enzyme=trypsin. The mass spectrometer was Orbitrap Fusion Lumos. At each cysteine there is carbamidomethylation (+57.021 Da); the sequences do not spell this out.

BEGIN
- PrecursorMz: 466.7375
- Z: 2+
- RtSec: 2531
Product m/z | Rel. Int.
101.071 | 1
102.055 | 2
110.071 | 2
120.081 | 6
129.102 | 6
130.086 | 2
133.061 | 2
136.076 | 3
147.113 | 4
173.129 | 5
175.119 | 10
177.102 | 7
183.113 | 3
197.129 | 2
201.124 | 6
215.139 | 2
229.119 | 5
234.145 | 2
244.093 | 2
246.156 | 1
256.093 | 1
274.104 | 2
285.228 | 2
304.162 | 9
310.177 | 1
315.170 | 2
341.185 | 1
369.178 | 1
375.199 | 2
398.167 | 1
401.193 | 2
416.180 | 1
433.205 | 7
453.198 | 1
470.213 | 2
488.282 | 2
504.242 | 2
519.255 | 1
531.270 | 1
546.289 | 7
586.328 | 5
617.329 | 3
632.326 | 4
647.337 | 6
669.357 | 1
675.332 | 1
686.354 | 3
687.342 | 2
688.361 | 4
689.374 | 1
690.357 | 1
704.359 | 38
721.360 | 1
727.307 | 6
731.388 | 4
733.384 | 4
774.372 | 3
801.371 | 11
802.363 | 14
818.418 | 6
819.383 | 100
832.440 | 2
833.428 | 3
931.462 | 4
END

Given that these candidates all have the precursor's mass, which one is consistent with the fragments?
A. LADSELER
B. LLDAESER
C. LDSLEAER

LDSLEAER, labeled C.

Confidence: 99%
Peak assignments: 102.055 = immonium E; 175.119 = y(1); 201.124 = a(2); 229.119 = b(2); 304.162 = y(2); 375.199 = y(3); 401.193 = y(7)-H2O 2+; 504.242 = y(4); 617.329 = y(5); 686.354 = y(6)-H2O; 704.359 = y(6); 801.371 = y(7)-H2O; 802.363 = y(7)-NH3; 819.383 = y(7)